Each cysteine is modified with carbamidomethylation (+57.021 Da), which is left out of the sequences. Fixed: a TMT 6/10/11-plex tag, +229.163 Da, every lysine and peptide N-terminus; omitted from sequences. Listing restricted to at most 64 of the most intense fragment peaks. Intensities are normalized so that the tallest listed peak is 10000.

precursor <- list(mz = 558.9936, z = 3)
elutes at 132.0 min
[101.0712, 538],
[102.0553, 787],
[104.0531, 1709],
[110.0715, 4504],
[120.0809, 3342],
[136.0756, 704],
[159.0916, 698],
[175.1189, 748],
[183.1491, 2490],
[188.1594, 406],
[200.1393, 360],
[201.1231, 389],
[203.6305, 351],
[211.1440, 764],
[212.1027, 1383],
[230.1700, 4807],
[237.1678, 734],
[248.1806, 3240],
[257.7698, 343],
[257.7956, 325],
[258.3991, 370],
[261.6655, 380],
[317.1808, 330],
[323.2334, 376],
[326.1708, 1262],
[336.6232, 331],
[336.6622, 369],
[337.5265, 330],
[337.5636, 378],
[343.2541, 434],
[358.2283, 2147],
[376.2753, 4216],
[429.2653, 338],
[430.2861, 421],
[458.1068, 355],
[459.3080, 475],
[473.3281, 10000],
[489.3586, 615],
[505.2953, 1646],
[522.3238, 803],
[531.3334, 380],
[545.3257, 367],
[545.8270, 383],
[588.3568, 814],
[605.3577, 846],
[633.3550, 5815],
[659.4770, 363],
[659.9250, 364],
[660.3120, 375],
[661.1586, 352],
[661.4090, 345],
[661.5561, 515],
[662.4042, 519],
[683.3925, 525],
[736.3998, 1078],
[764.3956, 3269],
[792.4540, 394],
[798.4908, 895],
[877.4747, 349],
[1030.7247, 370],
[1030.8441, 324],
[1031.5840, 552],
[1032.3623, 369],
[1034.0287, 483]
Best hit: QFQMIPLDPK
Probability correct: 0.99
Theoretical neutral mass: 1673.9580 Da | Error: +0.6 ppm | Explained intensity: 63% | From protein: Thrombospondin-1 (Thbs1, Q80YQ1) | Position in protein: 960-969
Fragment ions: y1 = 376.2753, y2 = 473.3281, y2++ = 237.1678, y3 = 588.3568, y5 = 798.4908, b1 = 358.2283, b2 = 505.2953, b3 = 633.3550, b4 = 764.3956, b5 = 877.4747, a3 = 605.3577, a4 = 736.3998, internal IP-CO = 183.1491, internal IP = 211.1440, internal PLD = 326.1708, immonium Q = 101.0712, immonium M = 104.0531, immonium F = 120.0809, cleaved tag = 230.1700

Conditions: The sample material stems from Mus musculus. Experimental condition: material: primary lung fibroblasts; tmt channels: control, hypoosmotic, hyperosmotic, low temperature, high temperature (duplicates) mixed in one run. The protease here was trypsin. Instrument: Q Exactive; fragmentation: HCD.